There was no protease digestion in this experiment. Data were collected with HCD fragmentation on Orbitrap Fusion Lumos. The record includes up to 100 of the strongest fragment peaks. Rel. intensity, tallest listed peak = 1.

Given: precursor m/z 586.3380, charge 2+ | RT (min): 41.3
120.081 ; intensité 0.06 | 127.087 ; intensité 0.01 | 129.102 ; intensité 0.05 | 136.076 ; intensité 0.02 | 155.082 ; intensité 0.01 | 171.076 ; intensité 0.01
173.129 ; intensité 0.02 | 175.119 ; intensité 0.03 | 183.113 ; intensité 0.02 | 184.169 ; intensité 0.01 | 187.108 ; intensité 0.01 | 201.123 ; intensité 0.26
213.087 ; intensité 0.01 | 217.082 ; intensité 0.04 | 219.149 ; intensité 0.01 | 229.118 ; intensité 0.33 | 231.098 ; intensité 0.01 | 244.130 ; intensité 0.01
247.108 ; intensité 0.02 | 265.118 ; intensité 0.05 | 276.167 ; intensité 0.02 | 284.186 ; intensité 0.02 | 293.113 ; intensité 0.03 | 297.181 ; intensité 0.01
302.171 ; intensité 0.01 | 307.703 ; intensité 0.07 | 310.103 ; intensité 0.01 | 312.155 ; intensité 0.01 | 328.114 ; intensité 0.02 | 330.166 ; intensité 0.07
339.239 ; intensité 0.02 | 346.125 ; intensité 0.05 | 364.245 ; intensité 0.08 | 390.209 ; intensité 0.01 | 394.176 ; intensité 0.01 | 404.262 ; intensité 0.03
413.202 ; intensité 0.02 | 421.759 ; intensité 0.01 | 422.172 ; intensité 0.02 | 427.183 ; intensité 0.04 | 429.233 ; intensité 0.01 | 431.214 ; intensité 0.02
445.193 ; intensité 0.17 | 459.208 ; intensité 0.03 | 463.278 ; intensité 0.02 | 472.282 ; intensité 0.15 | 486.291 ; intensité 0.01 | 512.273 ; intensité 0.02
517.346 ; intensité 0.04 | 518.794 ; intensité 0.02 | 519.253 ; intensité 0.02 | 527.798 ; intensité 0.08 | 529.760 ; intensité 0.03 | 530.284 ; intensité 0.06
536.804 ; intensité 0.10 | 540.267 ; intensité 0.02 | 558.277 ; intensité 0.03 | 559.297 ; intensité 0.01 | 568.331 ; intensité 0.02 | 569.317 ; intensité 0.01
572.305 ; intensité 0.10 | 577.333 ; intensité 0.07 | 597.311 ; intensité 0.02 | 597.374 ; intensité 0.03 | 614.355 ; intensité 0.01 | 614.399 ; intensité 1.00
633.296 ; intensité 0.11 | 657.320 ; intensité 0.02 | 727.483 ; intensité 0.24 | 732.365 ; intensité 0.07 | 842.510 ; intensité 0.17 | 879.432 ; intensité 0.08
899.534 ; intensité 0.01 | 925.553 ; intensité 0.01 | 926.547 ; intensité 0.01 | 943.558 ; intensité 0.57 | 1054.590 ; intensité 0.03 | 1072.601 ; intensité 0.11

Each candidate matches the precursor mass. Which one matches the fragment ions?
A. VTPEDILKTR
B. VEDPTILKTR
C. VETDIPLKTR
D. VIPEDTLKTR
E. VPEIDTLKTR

Answer: C

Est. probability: 0.99
Identified fragments:
175.119,y1
201.123,a2
213.087,int ET-H2O
217.082,int TD
229.118,b2
231.098,int ET
276.167,y2
302.171,a3
307.703,y5^2
312.155,b3-H2O
328.114,int ETD-H2O
330.166,b3
339.239,int PLK
346.125,int ETD
364.245,y6^2
404.262,y3
421.759,y7^2
427.183,b4-H2O
445.193,b4
459.208,int ETDI
463.278,y8-H2O^2
472.282,y8^2
517.346,y4
527.798,y9-H2O^2
530.284,a5
536.804,y9^2
540.267,b5-H2O
558.277,b5
577.333,prec-H2O^2
597.374,y5-NH3
614.399,y5
727.483,y6
842.510,y7
925.553,y8-H2O
943.558,y8
1054.590,y9-H2O
1072.601,y9